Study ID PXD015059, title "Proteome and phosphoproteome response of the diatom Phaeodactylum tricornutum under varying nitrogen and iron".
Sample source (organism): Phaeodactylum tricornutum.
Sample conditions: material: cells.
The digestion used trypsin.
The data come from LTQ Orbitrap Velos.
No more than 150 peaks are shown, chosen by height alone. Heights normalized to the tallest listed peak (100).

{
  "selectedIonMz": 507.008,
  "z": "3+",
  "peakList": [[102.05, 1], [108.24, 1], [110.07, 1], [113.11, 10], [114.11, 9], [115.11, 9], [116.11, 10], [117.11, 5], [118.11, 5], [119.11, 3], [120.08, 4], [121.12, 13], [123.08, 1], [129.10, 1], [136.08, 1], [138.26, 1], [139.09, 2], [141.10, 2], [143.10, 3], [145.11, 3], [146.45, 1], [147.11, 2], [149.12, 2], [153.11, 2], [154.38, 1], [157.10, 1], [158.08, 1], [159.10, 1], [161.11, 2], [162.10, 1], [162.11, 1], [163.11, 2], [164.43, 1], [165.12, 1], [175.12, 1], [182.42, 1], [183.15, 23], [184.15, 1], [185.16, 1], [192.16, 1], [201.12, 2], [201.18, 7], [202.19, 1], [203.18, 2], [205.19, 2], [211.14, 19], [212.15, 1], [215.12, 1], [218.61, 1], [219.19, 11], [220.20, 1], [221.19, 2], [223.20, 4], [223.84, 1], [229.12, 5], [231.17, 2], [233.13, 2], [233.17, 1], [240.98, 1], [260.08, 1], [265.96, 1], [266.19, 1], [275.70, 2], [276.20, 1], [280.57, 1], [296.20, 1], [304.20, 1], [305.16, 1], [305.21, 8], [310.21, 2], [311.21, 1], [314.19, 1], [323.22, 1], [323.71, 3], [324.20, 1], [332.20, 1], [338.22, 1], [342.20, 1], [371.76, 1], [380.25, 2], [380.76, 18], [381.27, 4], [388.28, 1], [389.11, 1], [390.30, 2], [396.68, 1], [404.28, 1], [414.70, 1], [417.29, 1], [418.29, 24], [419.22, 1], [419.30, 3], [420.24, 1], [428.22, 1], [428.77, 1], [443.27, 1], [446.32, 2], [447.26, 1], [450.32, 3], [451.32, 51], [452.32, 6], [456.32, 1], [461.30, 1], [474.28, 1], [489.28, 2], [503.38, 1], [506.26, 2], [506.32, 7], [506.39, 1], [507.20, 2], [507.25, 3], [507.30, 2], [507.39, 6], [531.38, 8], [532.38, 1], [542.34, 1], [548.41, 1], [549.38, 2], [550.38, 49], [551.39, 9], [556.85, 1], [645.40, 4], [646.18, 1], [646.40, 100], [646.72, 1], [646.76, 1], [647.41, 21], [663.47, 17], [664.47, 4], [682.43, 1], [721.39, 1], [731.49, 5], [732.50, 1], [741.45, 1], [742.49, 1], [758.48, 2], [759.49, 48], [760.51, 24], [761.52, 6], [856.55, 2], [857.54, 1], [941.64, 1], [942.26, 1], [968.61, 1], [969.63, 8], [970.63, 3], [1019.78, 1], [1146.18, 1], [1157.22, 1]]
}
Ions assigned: 113.11 [reporter ion], 114.11 [reporter ion], 115.11 [reporter ion], 116.11 [reporter ion], 117.11 [reporter ion], 118.11 [reporter ion], 119.11 [reporter ion], 121.12 [reporter ion], 183.15 [int(LP-CO)], 184.15 [int(LP-CO) iso1], 201.12 [int(LD-CO)], 211.14 [int(LP)], 212.15 [int(LP) iso1], 229.12 [int(LD)], 275.70 [y2++], 276.20 [y2++ iso1], 305.21 [tag ion], 310.21 [int(PLV)], 311.21 [int(PLV) iso1], 342.20 [int(LDL)], 380.76 [y4++], 381.27 [y4++ iso1], 390.30 [a1], 418.29 [b1], 419.30 [b1 iso1], 451.32 [y1], 452.32 [y1 iso1], 503.38 [a2], 531.38 [b2], 532.38 [b2 iso1], 550.38 [y2], 551.39 [y2 iso1], 646.40 [b3], 647.41 [b3 iso1], 663.47 [y3], 664.47 [y3 iso1], 731.49 [a4], 732.50 [a4 iso1], 759.49 [b4], 856.55 [b5], 969.63 [b6], 970.63 [b6 iso1]
Proposed sequence: [iTRAQ8plex]-LLDLPLVK[iTRAQ8plex] (confidence 0.99)
PTMs: an iTRAQ 8-plex tag on the N-terminus and an iTRAQ 8-plex tag on K8; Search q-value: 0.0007; Protein match: Translation initiation factor eIF2B subunit epsilon (PHATRDRAFT_46479, B7G1D3); Position in protein: 731-738; Taxon: Phaeodactylum tricornutum; Residues the ladder does not order: none